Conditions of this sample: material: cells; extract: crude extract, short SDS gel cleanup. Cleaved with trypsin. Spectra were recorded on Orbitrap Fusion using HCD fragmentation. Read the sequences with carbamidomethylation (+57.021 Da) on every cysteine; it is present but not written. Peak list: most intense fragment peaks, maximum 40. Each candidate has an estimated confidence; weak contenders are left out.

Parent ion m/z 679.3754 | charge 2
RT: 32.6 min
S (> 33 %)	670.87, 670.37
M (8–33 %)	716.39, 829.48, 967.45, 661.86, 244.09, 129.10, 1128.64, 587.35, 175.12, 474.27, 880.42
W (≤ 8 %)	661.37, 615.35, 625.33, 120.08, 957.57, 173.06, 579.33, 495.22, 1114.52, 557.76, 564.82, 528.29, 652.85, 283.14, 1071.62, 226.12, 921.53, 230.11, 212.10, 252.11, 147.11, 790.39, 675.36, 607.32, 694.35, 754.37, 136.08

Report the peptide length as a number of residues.
Number of residues: 12.

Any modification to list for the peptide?
No.

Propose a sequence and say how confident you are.
1. QTGNKIELGLER - 99%

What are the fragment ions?
m/z 175.12: y1
m/z 212.10: b2-H2O
m/z 230.11: b2
m/z 474.27: y4
m/z 564.82: y10^2+
m/z 587.35: y5
m/z 615.35: y11^2+
m/z 625.33: b6-NH3
m/z 670.37: prec-H2O^2+
m/z 670.87: prec-NH3^2+
m/z 716.39: y6
m/z 754.37: b7-NH3
m/z 829.48: y7
m/z 957.57: y8
m/z 1071.62: y9
m/z 1128.64: y10
Probable co-eluting peptide: DGAFSGEDFREK, 2+, precursor 679.31. Ions: y1 147.11, b2 173.06, b3 244.09, y4 579.33, y5 694.35, y7 880.42, y8 967.45, y9 1114.52